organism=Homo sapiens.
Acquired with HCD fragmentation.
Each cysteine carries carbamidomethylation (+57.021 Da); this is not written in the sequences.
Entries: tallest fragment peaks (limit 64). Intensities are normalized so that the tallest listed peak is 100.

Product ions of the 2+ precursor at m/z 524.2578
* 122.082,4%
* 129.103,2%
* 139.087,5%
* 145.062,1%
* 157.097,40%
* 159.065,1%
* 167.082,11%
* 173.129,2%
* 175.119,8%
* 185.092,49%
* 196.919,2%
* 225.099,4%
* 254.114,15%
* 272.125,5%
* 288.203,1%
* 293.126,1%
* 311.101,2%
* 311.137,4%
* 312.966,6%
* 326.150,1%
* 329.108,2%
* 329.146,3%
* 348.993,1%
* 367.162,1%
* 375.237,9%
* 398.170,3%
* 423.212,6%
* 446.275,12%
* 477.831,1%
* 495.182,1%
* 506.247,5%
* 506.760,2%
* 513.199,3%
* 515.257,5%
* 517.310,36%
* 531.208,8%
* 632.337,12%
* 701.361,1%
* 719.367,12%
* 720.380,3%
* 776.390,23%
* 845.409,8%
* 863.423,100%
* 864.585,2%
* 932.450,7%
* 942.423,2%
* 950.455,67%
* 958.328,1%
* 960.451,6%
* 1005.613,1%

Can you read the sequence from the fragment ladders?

The precursor at m/z 524.2578, charge 2+, has a neutral mass of 1046.501 Da.

y ladder from the C-terminus, baseline water + proton = 19.018:
y1 175.119: +156.101 = R
y2 288.203: +113.084 = L/I
y3 375.237: +87.034 = S
y4 446.275: +71.038 = A
y5 517.310: +71.035 = A
y6 632.337: +115.027 = D
y7 719.367: +87.030 = S
y8 776.390: +57.023 = G
y9 863.423: +87.033 = S
y10 950.455: +87.032 = S
How far from the last y ion to MH+? 97.05 = P

Here is the b series, read from the N-terminus and starting from a proton (1.007):
b2 185.092: +184.085 = a mass that would fit P + S
b3 272.125: +87.033 = S
b4 329.146: +57.021 = G
b6 531.208: +202.062 = a mass that would fit A + M, or D + S

Calculated mass 1046.499 Da; matched peptide PSSGSDAASIR. These steps cannot tell L from I.

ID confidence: 0.99
Peak identities:
- 145.062: internal-SG
- 157.097: a2
- 167.082: b2-H2O
- 175.119: y1
- 185.092: b2
- 254.114: b3-H2O
- 272.125: b3
- 288.203: y2
- 311.137: b4-H2O
- 329.146: b4
- 375.237: y3
- 398.170: b5-H2O
- 423.212: y9-H2O²⁺
- 446.275: y4
- 513.199: b6-H2O
- 515.257: precursor-H2O²⁺
- 517.310: y5
- 531.208: b6
- 632.337: y6
- 701.361: y7-H2O
- 719.367: y7
- 776.390: y8
- 845.409: y9-H2O
- 863.423: y9
- 932.450: y10-H2O
- 950.455: y10